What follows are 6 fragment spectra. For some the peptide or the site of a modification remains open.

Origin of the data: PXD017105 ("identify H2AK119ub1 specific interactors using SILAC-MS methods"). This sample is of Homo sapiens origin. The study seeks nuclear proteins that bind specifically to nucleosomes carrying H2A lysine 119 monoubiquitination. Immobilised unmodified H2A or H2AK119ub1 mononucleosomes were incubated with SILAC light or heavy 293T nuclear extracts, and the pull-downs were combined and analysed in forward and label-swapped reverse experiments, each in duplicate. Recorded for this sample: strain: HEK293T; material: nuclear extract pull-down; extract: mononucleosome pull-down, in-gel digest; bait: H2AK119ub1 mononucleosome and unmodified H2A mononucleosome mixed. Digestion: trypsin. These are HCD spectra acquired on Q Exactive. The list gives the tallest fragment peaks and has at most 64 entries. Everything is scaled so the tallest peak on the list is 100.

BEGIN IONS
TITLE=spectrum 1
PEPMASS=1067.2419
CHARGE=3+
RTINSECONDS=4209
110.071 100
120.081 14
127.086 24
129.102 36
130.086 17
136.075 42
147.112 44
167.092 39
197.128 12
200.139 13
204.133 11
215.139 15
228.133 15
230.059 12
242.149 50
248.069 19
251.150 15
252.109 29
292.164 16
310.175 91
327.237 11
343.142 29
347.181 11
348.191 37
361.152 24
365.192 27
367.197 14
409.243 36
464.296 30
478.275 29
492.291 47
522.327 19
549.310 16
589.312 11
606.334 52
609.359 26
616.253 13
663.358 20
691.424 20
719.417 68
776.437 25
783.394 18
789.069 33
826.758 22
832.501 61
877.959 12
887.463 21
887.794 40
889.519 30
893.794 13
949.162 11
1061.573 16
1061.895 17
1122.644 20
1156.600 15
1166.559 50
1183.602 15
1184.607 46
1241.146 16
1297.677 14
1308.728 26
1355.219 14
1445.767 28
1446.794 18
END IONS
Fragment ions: 147.11 is y1 +K | 310.18 is y2 +Y | 409.24 is y3 +V | 522.33 is y4 +L | 609.36 is y5 +S | 1122.64 is y10 | 1308.73 is y12 +SV | 1184.61 is y21++ | 1241.15 is y22++ +L | 242.15 is b3 +AGL | 492.29 is b5 +LH | 606.33 is b6 +N | 719.42 is b7 +I | 832.50 is b8 +L | 877.96 is b16++ | 1445.77 is b27++ | 129.10 is y1-H2O | 130.09 is y1-NH3 | 292.16 is y2-H2O | 589.31 is b6-NH3 | 464.30 is a5 | 691.42 is a7 | 200.14 is internal NI-CO | 228.13 is internal NI | 251.15 is internal LH | 252.11 is internal HN | 365.19 is internal LHN | 478.28 is internal LLHN | 616.25 is internal PSQSTD | 110.07 is H immonium | 136.08 is Y immonium
Leading candidate: AGLLHNILPSQSTDLH[Carbamidomethyl]HSVGTELLSLVYK (prob. 15%); else AGLLHNILPSQSTD[Carbamidomethyl]LHHSVGTELLSLVYK (prob. 15%); else AGLLHNILPSQSTDLHH[Carbamidomethyl]SVGTELLSLVYK (prob. 5%); else anything else (prob. 65%)

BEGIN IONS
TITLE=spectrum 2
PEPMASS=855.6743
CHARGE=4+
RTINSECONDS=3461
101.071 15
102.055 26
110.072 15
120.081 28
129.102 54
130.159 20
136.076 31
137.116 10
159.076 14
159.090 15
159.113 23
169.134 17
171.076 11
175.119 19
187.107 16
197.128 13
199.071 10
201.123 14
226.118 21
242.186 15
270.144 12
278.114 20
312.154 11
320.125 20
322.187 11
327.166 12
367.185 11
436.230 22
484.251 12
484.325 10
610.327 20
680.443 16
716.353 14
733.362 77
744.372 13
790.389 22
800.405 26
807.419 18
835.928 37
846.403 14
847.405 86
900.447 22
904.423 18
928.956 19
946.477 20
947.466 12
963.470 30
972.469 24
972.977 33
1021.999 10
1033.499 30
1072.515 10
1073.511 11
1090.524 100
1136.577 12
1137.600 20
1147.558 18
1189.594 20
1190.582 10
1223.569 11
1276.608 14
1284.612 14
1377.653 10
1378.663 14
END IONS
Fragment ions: 175.12 is y1 +R | 322.19 is y2 +F | 436.23 is y3 +N | 733.36 is y6 +PAE | 367.19 is y6++ | 847.41 is y7 +N | 946.48 is y8 +V | 1033.50 is y9 +S | 1090.52 is y10 +G | 1189.59 is y11 +V | 1276.61 is y12 +S | 1377.65 is y13 +T | 1147.56 is y23++ | 242.19 is b2 +LK | 327.17 is b9+++ | 800.41 is b15++ | 835.93 is b16++ +A | 900.45 is b17++ +E | 928.96 is b18++ +G | 972.47 is b19++ +S | 1022.00 is b20++ +V | 1072.52 is b21++ +T | 744.37 is b22+++ +S | 1073.51 is y10-NH3 | 963.47 is b19-H2O++ | 159.11 is internal SV-CO | 187.11 is internal SV | 201.12 is internal SL | 101.07 is Q immonium | 102.06 is E immonium | 110.07 is H immonium | 120.08 is F immonium | 972.98 is b19++ isotope | 1378.66 is y13 isotope
Leading candidate: LKTEQGGAH[Carbamidomethyl]FSVSSLAEGSVTSVGSVNPAENFR (prob. 40%); else LKTE[Carbamidomethyl]QGGAHFSVSSLAEGSVTSVGSVNPAENFR (prob. 25%); else anything else (prob. 35%)

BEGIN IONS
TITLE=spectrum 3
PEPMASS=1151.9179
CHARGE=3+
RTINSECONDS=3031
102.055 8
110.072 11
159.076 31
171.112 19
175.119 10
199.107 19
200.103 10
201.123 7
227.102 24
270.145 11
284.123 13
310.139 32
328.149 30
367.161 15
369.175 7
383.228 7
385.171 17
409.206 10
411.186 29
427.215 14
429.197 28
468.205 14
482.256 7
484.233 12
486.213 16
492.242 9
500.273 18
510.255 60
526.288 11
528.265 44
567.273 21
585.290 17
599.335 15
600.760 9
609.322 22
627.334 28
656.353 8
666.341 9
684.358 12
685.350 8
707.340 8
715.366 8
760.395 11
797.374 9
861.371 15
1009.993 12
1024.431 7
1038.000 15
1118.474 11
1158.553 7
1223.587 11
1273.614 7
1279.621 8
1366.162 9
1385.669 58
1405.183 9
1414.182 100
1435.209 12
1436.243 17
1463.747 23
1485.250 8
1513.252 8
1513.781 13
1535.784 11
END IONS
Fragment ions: 175.12 is y1 +R | 760.40 is y7 | 1273.61 is y12 | 715.37 is y13++ +R | 1038.00 is y19++ | 1158.55 is y21++ +LQ | 1279.62 is y23++ +LE | 1414.18 is y26++ +PTA | 1463.75 is y27++ +V | 1513.25 is y28++ +V | 199.11 is b2 +TP | 328.15 is b3 +E | 429.20 is b4 +T | 528.27 is b5 +V | 627.33 is b6 +V | 1405.18 is y26-H2O++ | 310.14 is b3-H2O | 411.19 is b4-H2O | 510.26 is b5-H2O | 609.32 is b6-H2O | 171.11 is a2 | 500.27 is a5 | 599.34 is a6 | 200.10 is internal QA | 201.12 is internal TV | 227.10 is internal PE | 270.15 is internal PTA | 383.23 is internal PTAL | 427.22 is internal PETV | 526.29 is internal PETVV | 102.06 is E immonium
Leading candidate: TPETVVPTALELQPSTSTD[Carbamidomethyl]RPVTSEPTSQATR (prob. 35%); else anything else (prob. 65%)

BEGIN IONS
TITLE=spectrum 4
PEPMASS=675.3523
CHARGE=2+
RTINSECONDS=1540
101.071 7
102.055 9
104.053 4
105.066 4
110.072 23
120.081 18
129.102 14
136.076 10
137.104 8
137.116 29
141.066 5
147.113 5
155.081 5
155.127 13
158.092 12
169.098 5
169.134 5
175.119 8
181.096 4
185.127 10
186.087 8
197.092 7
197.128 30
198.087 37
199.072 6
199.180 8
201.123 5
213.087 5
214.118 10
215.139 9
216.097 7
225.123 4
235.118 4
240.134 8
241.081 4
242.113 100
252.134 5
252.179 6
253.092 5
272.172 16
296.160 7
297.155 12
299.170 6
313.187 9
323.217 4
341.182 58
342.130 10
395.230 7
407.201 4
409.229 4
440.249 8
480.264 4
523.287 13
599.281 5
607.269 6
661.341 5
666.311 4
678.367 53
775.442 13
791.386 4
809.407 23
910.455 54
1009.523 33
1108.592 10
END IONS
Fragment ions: 175.12 is y1 +R | 272.17 is y2 +P | 409.23 is y3 +H | 480.26 is y4 +A | 678.37 is y6 +PT | 809.41 is y7 +M | 910.46 is y8 +T | 1009.52 is y9 +V | 1108.59 is y10 +V | 242.11 is b2 +[Delta:H(2)C(2)]-TN | 341.18 is b3 +V | 440.25 is b4 +V | 158.09 is y1-NH3 | 661.34 is y6-NH3 | 523.29 is b5-H2O | 214.12 is a2 | 313.19 is a3 | 201.12 is internal VT | 235.12 is internal HP | 407.20 is internal PTAH | 104.05 is M immonium | 110.07 is H immonium
Leading candidate: [Delta:H(2)C(2)]-TNVVTMPTAHPR (prob. 80%); else anything else (prob. 20%)

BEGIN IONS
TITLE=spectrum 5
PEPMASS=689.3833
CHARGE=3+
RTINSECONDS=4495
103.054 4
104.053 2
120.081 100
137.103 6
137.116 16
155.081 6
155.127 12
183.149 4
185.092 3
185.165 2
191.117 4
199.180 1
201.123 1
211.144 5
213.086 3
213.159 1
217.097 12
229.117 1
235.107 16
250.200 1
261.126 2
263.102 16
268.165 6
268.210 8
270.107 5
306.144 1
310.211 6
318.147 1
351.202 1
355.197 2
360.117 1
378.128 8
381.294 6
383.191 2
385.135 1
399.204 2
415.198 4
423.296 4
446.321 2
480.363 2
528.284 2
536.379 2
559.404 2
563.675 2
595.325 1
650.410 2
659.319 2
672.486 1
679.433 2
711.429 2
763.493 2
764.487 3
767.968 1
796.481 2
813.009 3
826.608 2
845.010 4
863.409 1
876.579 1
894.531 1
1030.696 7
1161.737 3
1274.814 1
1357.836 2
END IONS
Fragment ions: 155.13 is y1 +K[Label:13C(6)15N(2)] | 268.21 is y2 +L | 381.29 is y3 +L | 480.36 is y4 +V | 826.61 is y7 +K[Label:13C(6)15N(2)]PL | 1030.70 is y9 +GF | 1161.74 is y10 +M | 1274.81 is y11 +L | 711.43 is y12++ +M[Oxidation] | 767.97 is y13++ +L | 796.48 is y14++ +G | 845.01 is y15++ +P | 563.68 is y15+++ | 263.10 is b2 +FD | 378.13 is b3 +D | 137.12 is y1-H2O | 250.20 is y2-H2O | 679.43 is y12-CH4SO++ | 764.49 is y14-CH4SO++ | 813.01 is y15-CH4SO++ | 360.12 is b3-H2O | 235.11 is a2 | 155.08 is internal PG | 183.15 is internal PL-CO | 185.09 is internal DP-CO | 185.17 is internal LV-CO | 211.14 is internal PL | 213.09 is internal DP | 213.16 is internal LV | 261.13 is internal LM[Oxidation] | 268.17 is internal PGL | 270.11 is internal DPG | 310.21 is internal PLV | 318.15 is internal GLM[Oxidation] | 383.19 is internal DPGL | 385.14 is internal DDPG | 415.20 is internal PGLM[Oxidation] | 423.30 is internal PLVL | 446.32 is internal K[Label:13C(6)15N(2)]PLV | 528.28 is internal PGLM[Oxidation]L | 536.38 is internal PLVLL | 659.32 is internal PGLM[Oxidation]LM | 104.05 is M immonium | 120.08 is F immonium
Leading candidate: FDDPGLM[Oxidation]LMGFK[Label:13C(6)15N(2)]PLVLLK[Label:13C(6)15N(2)] (prob. 98%)

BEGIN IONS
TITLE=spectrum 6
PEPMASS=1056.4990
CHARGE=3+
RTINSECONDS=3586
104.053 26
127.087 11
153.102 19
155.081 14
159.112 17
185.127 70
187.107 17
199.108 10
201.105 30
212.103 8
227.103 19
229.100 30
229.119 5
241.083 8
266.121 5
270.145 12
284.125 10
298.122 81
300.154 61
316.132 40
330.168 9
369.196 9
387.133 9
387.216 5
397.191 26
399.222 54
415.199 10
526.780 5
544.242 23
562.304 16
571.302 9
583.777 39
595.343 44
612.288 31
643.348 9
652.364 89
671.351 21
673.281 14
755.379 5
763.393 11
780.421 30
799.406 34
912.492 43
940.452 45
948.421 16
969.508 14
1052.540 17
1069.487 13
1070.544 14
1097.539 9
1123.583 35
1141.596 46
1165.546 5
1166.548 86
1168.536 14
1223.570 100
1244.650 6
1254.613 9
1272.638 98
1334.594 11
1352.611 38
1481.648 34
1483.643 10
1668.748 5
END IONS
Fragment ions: 185.13 is y1 +R[Label:13C(6)15N(4)] | 300.15 is y2 +D | 399.22 is y3 +V | 595.34 is y5 +PV | 652.36 is y6 +G | 780.42 is y7 +Q | 940.45 is y8 +C[Carbamidomethyl] | 1069.49 is y9 +E | 1166.55 is y10 +P | 583.78 is y10++ | 1223.57 is y11 +G | 612.29 is y11++ | 1352.61 is y12 +E | 1481.65 is y13 +E | 948.42 is y17++ | 671.35 is b6 | 799.41 is b7 +Q | 912.49 is b8 +L | 969.51 is b9 +G | 1141.60 is b11 +TA | 571.30 is b11++ | 1272.64 is b12 +M | 763.39 is y7-NH3 | 1334.59 is y12-H2O | 270.15 is b3-H2O | 1052.54 is b10-H2O | 526.78 is b10-H2O++ | 1123.58 is b11-H2O | 1244.65 is a12 | 127.09 is internal GP-CO | 155.08 is internal GP | 159.11 is internal SV-CO | 187.11 is internal SV | 199.11 is internal PE-CO | 201.11 is internal MP-CO | 227.10 is internal PE | 229.10 is internal MP | 229.12 is internal VE | 284.13 is internal EGP | 298.12 is internal PMS-H2O | 316.13 is internal PMS | 387.13 is internal PEC[Carbamidomethyl] | 415.20 is internal PMSV | 544.24 is internal PMSVE | 673.28 is internal PMSVEE | 104.05 is M immonium
Leading candidate: TSVVFHQLGTAMPMSVEEGPEC[Carbamidomethyl]QGPVVDR[Label:13C(6)15N(4)] (prob. 99%)